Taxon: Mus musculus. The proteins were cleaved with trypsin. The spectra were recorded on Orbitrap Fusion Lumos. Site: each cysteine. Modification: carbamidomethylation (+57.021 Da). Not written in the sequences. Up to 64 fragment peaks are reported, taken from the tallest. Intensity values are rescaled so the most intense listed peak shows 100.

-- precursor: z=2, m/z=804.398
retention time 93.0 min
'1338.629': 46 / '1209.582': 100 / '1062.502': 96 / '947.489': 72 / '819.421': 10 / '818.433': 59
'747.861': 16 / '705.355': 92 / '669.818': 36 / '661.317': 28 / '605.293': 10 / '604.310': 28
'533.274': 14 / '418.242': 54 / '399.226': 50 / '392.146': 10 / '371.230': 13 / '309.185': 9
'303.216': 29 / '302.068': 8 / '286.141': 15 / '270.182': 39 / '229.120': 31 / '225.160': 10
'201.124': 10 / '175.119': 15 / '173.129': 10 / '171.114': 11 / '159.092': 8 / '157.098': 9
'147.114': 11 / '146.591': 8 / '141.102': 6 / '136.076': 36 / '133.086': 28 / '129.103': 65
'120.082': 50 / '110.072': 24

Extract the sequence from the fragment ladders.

A precursor at m/z 804.398 with charge 2+ means a neutral mass of 1606.781 Da.

y ladder from the C-terminus, baseline water + proton = 19.018:
y1 147.114: +128.096 = K
y2 303.216: +156.102 = R
y3 418.242: +115.026 = D
y4 533.274: +115.032 = D
y5 604.310: +71.036 = A
y6 705.355: +101.045 = T
y7 818.433: +113.078 = L/I
y8 947.489: +129.056 = E
y9 1062.502: +115.013 = D
y10 1209.582: +147.080 = F
y11 1338.629: +129.047 = E
How far from the last y ion to MH+? 269.16 = residues not identified by this step

From a start of one proton (1.007), the b ions read from the N-terminal end:
b2 171.114: +170.107 = perhaps A + V, or G + L/I (order unknown)
b3 270.182: +99.068 = V
b4 399.226: +129.044 = E
b6 661.317: +262.091 = perhaps D + F, or M + M (order unknown)

Sequence with mass gaps: [170.107 Da]VEFDELTADDRK. L is written for L/I.

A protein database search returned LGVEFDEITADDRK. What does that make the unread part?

170.107 Da is LG, whose residues add up to 170.106.
Calculated mass 1606.784 Da; observed 1606.781 Da.

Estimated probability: 99%
Fragment assignments: 120.082: immonium F, 129.103: y1-H2O, 147.114: y1, 157.098: int(GV), 171.114: b2, 201.124: int(VE-CO), 229.120: int(VE), 270.182: b3, 286.141: int(GVE), 303.216: y2, 371.230: a4, 392.146: int(EFD), 399.226: b4, 418.242: y3, 533.274: y4, 604.310: y5, 605.293: y10²⁺, 661.317: b6, 669.818: y11²⁺, 705.355: y6, 747.861: y13²⁺, 818.433: y7, 947.489: y8, 1062.502: y9, 1209.582: y10, 1338.629: y11